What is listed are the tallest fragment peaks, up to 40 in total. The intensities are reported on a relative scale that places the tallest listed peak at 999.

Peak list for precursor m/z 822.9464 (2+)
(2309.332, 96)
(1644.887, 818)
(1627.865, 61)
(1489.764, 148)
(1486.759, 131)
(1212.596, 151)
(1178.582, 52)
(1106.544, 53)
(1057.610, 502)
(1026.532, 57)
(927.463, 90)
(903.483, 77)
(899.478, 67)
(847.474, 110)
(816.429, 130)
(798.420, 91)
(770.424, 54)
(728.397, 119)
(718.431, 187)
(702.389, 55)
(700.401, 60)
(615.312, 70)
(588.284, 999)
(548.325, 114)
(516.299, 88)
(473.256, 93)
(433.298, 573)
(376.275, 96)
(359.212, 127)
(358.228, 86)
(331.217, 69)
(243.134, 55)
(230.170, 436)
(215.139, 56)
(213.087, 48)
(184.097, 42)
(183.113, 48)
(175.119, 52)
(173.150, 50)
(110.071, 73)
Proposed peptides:
* [TMT6plex]-ENDPIEGLDGK[TMT6plex] (confident)
Theoretical neutral mass: 1643.8772 Da | Error: +0.6 ppm | Share of listed intensity explained: 74% | Bonds covered: 8 of 10 | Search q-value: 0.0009 | From protein: Serine protease inhibitor Kazal-type 5 (SPINK5, Q9NQ38) | Residues: 584-594 | Species: Homo sapiens | Order not fixed by the main ion series: P4-I5, G7-L8
Fragment assignments:
376.28  y(1)
433.30  y(2)
548.33  y(3)
718.43  y(5)
847.47  y(6)
1057.61  y(8)
359.21  b(1)
473.26  b(2)
588.28  b(3)
798.42  b(5)
927.46  b(6)
1212.60  b(9)
331.22  a(1)
770.42  a(5)
1644.89  precursor
213.09  internal DP
215.14  internal IE-CO
243.13  internal IE
230.17  intact tag

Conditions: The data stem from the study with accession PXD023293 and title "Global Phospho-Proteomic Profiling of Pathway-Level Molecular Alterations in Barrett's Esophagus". The sample was taken from Homo sapiens. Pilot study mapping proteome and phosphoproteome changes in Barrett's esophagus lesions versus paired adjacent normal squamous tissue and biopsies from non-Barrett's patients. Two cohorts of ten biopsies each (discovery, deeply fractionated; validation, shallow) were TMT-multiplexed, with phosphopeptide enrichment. The sample: material: esophageal biopsy; multiplexed: Barrett's esophagus, paired adjacent normal and non-Barrett's control biopsies. The proteins were cleaved with trypsin. Data were collected on Q Exactive HF-X. The software merged each recognised isotope cluster into one peak at charge 1.